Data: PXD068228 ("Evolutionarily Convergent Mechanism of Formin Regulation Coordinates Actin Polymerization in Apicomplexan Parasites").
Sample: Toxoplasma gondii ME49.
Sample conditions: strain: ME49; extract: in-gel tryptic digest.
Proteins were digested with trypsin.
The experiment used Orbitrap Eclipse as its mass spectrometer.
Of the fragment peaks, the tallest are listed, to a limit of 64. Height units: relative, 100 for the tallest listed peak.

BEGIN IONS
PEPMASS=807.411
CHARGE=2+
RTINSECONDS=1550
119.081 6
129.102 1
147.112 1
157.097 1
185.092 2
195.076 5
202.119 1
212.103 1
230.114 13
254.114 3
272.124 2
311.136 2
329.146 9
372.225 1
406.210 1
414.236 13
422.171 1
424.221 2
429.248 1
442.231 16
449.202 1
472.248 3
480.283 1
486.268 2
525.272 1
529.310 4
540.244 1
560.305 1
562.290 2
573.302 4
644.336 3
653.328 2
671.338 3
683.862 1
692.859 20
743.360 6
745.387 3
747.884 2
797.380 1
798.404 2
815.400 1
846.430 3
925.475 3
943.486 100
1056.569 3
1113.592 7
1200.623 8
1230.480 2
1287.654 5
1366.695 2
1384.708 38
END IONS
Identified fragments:
y11: 943.486
y16: 1384.708
y16++: 692.859
PSSGI internal: 442.231
b2: 230.114
PSSG internal: 329.146
y14: 1200.623
y13: 1113.592
y15: 1287.654
y7: 573.302
b7: 671.338
y11-H2O: 925.475
y11++: 472.248
y12: 1056.569
y8: 644.336
y9: 745.387
PSS-H2O internal: 254.114
y10: 846.430
y6: 486.268
y16-H2O: 1366.695
prec-H2O++: 798.404
b7-H2O: 653.328
PS internal: 185.092
PSS internal: 272.124
y17-H2O++: 747.884
b2-H2O: 212.103
b6-H2O: 540.244
a2: 202.119
y1-H2O: 129.102
y4: 372.225
y5: 429.248
y1: 147.112
PS-CO internal: 157.097
Peptide matches:
* TQPSSGIPTTASGGGPAK, 0.99
Theoretical neutral mass: 1612.8057 Da
Matched intensity: 83%
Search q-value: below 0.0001
Taxon: Toxoplasma gondii